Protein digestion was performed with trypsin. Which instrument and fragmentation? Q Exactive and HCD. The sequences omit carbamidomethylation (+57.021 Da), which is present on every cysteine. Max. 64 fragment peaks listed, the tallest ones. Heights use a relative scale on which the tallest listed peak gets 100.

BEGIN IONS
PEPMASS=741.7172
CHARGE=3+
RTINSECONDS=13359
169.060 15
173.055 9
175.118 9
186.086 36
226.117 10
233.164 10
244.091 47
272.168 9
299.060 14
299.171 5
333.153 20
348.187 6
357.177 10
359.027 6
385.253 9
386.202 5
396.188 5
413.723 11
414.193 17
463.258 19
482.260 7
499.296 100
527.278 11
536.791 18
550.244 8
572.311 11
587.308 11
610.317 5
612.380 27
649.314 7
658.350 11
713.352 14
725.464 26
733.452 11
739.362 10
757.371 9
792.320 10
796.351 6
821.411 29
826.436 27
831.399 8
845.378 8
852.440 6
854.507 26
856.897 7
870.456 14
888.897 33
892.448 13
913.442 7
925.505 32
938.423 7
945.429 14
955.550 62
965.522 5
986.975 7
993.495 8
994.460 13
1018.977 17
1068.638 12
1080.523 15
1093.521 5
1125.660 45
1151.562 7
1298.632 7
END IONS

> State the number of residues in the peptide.
Number of residues: 21.

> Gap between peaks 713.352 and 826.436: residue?
Measured gap 113.084 versus residue mass 113.084: a match to leucine or isoleucine (L/I).

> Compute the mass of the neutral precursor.
2222.130 Da. Working: subtract the proton mass 1.00728 from the m/z, then multiply by 3.

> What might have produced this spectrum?
RGEADLALVFASTAYASDLPR - confident

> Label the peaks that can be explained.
[(175.118, "y1"), (272.168, "y2"), (357.177, "b7++"), (385.253, "y3"), (413.723, "b8++"), (463.258, "b9++"), (536.791, "b10++"), (572.311, "b11++"), (587.308, "y5"), (658.350, "y6"), (713.352, "b7"), (821.411, "y7"), (826.436, "b8"), (892.448, "y8"), (925.505, "b9"), (993.495, "y9"), (1080.523, "y10"), (1151.562, "y11"), (1298.632, "y12")]